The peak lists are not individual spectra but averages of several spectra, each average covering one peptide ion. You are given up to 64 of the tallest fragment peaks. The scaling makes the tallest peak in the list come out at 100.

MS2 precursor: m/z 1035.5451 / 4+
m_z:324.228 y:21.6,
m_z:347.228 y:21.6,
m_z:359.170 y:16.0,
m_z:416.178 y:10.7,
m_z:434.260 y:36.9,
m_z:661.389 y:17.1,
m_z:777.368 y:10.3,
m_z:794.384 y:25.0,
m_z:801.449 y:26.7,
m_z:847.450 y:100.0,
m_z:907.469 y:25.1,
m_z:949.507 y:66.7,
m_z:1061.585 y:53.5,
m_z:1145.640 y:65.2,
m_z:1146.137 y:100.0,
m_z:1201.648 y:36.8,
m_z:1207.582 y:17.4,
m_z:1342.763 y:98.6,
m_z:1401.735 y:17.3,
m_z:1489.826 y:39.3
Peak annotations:
347.23 y3
434.26 y4
661.39 y6
847.45 y8
1061.59 y10
1342.76 y13
1489.83 y14
1145.64 y21²⁺
794.38 b7
907.47 b8
1201.65 y22-NH3²⁺
359.17 b3-H2O
324.23 int PIL
416.18 int TGEQ
1146.14 y21²⁺ isotope
Peptide call: FQTAFAQLADN[Deamidated]LQSALEPILADKYFPALLTGEQVSSLK [0.90]
Formula: C190H296N44O59; Matched intensity: 83%; Cleavages seen: 10 of 37; From protein: Cytidine deaminase (cdd, P0ABF6); Protein positions: 5-42; Species: Escherichia coli; Order taken from the database: F1-Q7, A9-E17, P18-Y24, P26-L28, L29-T30, G31-E32, Q33-V34, S36-K38

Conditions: The sample comes from Escherichia coli. The data were collected using HCD fragmentation.